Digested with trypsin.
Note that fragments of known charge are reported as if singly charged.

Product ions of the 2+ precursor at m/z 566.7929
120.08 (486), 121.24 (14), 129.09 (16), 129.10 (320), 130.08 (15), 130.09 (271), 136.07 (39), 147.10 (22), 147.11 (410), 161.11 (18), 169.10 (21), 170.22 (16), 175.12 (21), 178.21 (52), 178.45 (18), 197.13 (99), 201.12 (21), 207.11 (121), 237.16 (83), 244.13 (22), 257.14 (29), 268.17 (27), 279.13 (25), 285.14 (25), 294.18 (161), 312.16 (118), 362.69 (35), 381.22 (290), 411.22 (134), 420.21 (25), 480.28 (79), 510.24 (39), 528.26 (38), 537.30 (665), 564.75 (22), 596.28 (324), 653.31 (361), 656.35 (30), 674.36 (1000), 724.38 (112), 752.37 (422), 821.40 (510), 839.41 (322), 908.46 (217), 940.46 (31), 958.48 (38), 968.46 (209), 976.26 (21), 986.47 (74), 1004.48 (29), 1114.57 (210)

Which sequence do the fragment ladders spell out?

The precursor is at m/z 566.7929, its charge is 2+, and its neutral mass is 1131.571 Da.

With water plus a proton (19.018) as the starting point, the y ladder from the C-terminus reads:
y1 147.11: +128.09 = K
y2 294.18: +147.07 = F
y3 381.22: +87.04 = S
y4 480.28: +99.06 = V
y5 537.30: +57.02 = G
y6 674.36: +137.06 = H
y8 908.46: +234.10 = a gap consistent with A + Y, or F + S, or H + P
Remaining mass between the last y ion and MH+: 224.12 = a gap that this step does not resolve

b ions: N-terminus first, starting mass one proton (1.007):
b 312.16: +311.15 = a gap that this step does not resolve
b 596.28: +284.12 = a gap consistent with F + H
b 653.31: +57.03 = G
b 752.37: +99.06 = V
b 839.41: +87.04 = S
b 986.47: +147.06 = F
From: last b ion; to: whole peptide (MH+ - H2O); difference: 128.10 = K

Given the precursor mass, the b ion at 312.16 and the y ion at 908.46 break bonds that are 87.03 apart: S
Given the precursor mass, the b ion at 312.16 and the y ion at 674.36 break bonds that are 147.07 apart: F

What the steps support is <gap 224.12>SFHGVSFK; they leave the rest open.

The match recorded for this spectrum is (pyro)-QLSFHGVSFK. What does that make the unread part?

224.12 = (pyro)-QL (calculated 224.116)
Whole peptide: calculated 1131.571 Da, measured 1131.571.

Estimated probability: 99%
Labelled peaks: 147.11 = y1 +K, 294.18 = y2 +F, 381.22 = y3 +S, 480.28 = y4 +V, 537.30 = y5 +G, 674.36 = y6 +H, 411.22 = y7(2+) +F, 908.46 = y8 +S, 312.16 = b3 +(pyro)-QLS, 596.28 = b5 +FH, 653.31 = b6 +G, 752.37 = b7 +V, 839.41 = b8 +S, 420.21 = b8(2+), 986.47 = b9 +F, 129.10 = y1-H2O, 130.09 = y1-NH3, 656.35 = y6-H2O, 207.11 = b2-H2O, 821.40 = b8-H2O, 968.46 = b9-H2O, 197.13 = a2, 724.38 = a7, 958.48 = a9, 201.12 = internal-LS, 244.13 = internal-GVS, 257.14 = internal-FH-CO, 285.14 = internal-FH, 120.08 = Imm-F